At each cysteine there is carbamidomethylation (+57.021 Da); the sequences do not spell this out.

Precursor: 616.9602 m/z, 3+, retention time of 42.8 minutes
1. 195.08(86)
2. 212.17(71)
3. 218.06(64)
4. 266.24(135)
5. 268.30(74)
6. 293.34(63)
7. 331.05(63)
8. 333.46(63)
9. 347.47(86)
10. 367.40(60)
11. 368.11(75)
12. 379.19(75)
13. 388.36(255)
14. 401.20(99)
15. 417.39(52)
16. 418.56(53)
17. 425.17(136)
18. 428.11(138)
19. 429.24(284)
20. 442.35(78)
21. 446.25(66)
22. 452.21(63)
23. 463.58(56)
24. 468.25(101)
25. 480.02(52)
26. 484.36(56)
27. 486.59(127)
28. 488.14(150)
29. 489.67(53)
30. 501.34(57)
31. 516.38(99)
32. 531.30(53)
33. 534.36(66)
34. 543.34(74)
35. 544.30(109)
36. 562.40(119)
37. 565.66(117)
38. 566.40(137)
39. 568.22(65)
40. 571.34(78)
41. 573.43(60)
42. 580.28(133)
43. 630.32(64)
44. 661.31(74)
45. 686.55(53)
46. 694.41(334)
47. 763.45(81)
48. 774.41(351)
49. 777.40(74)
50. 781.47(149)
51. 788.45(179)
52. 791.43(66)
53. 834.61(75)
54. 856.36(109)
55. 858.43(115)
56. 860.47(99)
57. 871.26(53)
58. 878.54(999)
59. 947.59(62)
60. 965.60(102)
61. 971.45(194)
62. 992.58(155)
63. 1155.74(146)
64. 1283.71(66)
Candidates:
* HGPHHQYNPSEINYR (high)
Calculated monoisotopic mass: 1847.8452 Da | Cleavages seen: 7 of 14 | Residues whose order the peaks leave open: P3-H5, Q6-Y7, S10-I12, N13-R15
Assignments: 452.21 -> y3, 781.47 -> y6, 878.54 -> y7, 992.58 -> y8, 1283.71 -> y10, 856.36 -> y14++, 195.08 -> b2, 566.40 -> b5, 971.45 -> b8, 486.59 -> b8++, 763.45 -> y6-H2O, 860.47 -> y7-H2O, 429.24 -> b4 or b7++, 694.41 -> y5 or b6, 1155.74 -> y9 or b10

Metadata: The sample is from Leishmania donovani. Cleaved with trypsin. The data come from LTQ Orbitrap Velos. Low-resolution MS/MS; allow 0.5 m/z on fragment masses.